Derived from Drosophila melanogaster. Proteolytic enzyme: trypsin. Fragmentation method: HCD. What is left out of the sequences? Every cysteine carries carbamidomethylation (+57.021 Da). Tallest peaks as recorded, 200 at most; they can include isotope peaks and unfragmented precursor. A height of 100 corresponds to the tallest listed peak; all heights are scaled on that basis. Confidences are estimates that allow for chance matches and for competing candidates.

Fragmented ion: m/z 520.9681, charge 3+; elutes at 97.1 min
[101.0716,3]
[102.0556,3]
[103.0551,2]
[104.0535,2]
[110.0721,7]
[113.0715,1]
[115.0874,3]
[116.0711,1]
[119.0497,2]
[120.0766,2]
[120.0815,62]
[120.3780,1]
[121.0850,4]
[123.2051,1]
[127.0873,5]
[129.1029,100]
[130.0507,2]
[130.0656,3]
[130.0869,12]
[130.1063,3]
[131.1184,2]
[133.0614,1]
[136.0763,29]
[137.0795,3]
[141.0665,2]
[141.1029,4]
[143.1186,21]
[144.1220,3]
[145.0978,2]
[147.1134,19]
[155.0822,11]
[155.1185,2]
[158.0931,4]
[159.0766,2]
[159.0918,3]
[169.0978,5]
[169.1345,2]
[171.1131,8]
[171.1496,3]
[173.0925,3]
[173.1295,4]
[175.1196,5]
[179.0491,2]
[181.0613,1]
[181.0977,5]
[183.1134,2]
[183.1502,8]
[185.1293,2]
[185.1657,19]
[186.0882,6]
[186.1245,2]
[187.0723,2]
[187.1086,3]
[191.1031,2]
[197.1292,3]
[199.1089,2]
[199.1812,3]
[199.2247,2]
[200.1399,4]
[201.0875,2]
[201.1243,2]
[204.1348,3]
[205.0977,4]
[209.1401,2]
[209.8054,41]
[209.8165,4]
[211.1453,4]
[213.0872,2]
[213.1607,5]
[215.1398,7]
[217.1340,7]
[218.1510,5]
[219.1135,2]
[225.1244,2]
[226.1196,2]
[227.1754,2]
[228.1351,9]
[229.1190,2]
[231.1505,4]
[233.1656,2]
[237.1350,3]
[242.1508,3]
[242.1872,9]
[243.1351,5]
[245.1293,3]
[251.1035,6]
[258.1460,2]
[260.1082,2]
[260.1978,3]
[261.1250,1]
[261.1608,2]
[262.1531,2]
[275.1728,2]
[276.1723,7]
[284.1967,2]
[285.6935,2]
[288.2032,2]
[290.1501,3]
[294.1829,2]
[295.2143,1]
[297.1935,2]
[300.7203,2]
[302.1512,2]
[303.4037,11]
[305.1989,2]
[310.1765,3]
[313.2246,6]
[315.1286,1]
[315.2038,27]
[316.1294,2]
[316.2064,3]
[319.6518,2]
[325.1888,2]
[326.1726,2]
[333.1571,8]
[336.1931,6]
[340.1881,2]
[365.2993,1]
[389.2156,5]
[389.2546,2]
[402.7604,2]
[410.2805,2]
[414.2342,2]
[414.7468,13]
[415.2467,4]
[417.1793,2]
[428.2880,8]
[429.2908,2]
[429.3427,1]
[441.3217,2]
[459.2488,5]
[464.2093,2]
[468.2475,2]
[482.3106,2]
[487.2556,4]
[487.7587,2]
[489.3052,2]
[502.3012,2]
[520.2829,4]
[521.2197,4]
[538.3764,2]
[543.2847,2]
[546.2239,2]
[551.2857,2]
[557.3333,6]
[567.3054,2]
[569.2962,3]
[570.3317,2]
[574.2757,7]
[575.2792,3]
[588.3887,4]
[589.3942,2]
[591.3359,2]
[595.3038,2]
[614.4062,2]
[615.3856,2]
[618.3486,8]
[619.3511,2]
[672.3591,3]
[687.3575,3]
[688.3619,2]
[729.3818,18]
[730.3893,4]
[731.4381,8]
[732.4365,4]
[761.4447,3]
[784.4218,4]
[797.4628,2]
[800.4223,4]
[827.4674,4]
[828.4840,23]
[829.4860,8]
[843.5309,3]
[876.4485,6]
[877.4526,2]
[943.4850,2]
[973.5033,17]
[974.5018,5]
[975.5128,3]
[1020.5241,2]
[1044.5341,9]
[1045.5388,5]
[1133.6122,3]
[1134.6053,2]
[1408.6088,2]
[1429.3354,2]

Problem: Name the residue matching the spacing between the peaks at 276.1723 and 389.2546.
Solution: The step is 113.0823; leucine or isoleucine (L/I) has residue mass 113.0841 and matches it.

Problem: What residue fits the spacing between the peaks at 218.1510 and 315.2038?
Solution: Taking the difference yields 97.0528, in agreement with proline (P), residue mass 97.0528.

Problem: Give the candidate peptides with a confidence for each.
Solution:
1. FKLKAPFGDELPAK [0.99]

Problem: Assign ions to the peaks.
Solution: Imm-E (102.06), Imm-F (120.08), Imm-F 13C (121.09), y(1)-18 (129.10), y(1)-17 (130.09), y(1) (147.11), b(3)-18^2 (186.12), y(2)-18 (200.14), y(2)-17 (201.12), y(2) (218.15), b(2) (276.17), b(5)-18^2 (285.69), y(3)-18 (297.19), internal PFG (302.15), internal LKA (313.22), y(3) (315.20), y(3) 13C (316.21), internal ELP (340.19), b(3) (389.25), y(4)-18 (410.28), internal PFGD (417.18), y(4) (428.29), y(4) 13C (429.29), internal KLKA (441.32), y(9)^2 (487.26), y(9)^2 13C (487.76), internal PFGDE (546.22), y(5) (557.33), b(10)^2 (567.31), b(5) (588.39), b(5) 13C (589.39), y(6) (672.36), y(7) (729.38), y(7) 13C (730.39), y(8) (876.45), y(8) 13C (877.45), y(9) (973.50), y(9) 13C (974.50), y(9) 13C2 (975.51), y(10) (1044.53), y(10) 13C (1045.54), b(10) (1133.61)

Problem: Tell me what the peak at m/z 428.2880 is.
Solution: Assignment for m/z 428.2880: y(4), i.e. the last 4 residues (LPAK), charge 1+.